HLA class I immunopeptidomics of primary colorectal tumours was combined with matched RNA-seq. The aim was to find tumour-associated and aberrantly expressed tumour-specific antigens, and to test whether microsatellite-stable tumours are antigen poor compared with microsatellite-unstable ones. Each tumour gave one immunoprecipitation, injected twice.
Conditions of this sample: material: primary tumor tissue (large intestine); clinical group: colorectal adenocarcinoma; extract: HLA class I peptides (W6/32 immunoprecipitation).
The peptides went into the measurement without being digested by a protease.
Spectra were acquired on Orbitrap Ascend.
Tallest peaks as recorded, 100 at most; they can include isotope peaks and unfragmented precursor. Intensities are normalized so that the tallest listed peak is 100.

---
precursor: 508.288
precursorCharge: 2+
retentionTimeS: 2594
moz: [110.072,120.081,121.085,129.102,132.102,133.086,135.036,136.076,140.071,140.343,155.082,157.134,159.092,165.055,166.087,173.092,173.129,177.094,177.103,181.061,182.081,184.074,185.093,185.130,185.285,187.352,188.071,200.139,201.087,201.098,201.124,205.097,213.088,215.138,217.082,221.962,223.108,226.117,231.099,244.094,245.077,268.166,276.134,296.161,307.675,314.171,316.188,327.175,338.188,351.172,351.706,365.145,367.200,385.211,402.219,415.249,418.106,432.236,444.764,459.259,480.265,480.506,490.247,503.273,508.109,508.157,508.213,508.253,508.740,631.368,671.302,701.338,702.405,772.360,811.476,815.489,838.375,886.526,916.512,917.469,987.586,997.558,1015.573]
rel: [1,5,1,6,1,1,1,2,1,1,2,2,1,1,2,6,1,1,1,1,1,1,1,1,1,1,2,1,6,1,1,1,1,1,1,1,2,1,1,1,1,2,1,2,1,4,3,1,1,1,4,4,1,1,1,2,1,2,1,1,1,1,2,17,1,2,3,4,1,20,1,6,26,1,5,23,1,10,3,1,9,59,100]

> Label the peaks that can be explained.
- y1, 205.097
- y2, 276.134
- y3, 432.236
- y4, 503.273
- y5, 631.368
- y5^2, 316.188
- y6, 702.405
- y6^2, 351.706
- y7, 815.489
- y8, 886.526
- b2, 201.087
- b3, 314.171
- b4, 385.211
- b8, 811.476
- y5-17^2, 307.675
- b3-18, 296.161
- b4-18, 367.200
- a2, 173.092
- prec, 1015.573
- immonium W, 159.092

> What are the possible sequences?
  EALAKARAW | 99%

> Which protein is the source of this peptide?
Lysine-specific demethylase 5C (KDM5C, P41229), residues 1024 to 1032.

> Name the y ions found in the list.
y1, y2, y3, y4, y5, y6, y7 and y8.